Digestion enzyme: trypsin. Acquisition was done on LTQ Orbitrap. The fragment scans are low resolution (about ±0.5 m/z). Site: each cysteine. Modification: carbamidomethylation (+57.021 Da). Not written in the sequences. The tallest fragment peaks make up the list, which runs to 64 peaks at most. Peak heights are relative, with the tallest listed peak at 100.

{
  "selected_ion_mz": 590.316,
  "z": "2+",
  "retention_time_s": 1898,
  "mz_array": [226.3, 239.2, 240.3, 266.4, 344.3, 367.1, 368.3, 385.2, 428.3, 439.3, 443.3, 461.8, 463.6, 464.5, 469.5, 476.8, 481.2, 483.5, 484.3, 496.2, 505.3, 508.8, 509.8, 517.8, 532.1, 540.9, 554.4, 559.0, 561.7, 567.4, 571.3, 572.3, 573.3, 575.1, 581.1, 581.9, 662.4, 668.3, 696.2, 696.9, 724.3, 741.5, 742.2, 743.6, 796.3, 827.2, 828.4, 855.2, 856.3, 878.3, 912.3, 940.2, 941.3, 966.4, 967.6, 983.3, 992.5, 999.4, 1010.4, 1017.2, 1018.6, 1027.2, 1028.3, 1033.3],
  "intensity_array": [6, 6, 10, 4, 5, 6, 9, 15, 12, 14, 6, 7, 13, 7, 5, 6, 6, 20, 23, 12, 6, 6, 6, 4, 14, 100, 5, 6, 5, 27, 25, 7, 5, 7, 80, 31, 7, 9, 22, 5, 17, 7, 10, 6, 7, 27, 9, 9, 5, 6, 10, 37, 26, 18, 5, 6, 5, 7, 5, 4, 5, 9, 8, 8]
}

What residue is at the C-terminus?
K, lysine.

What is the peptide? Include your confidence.
1. R[+6.0201]FEQEMLSK[+6.0201] (99%)

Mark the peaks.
{"y_2": 240.3, "y_4": 484.3, "y_6": 741.5, "b_3": 439.3, "b_4": 567.4, "b_5": 696.2, "b_6": 827.2, "b_7": 940.2, "y_6-17": 724.3, "b_8-17": 1010.4, "prec-18^2": 581.1, "b_6 iso1": 828.4, "b_7 iso1": 941.3}

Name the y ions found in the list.
y2, y4 and y6.

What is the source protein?
STE20-like serine/threonine-protein kinase (Slk, O54988), residues 860 to 868.

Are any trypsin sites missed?
Zero.

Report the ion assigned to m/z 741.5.
The annotation at m/z 741.5 is y_6, which stands for the last 6 residues (QEMLSK), charge 1+.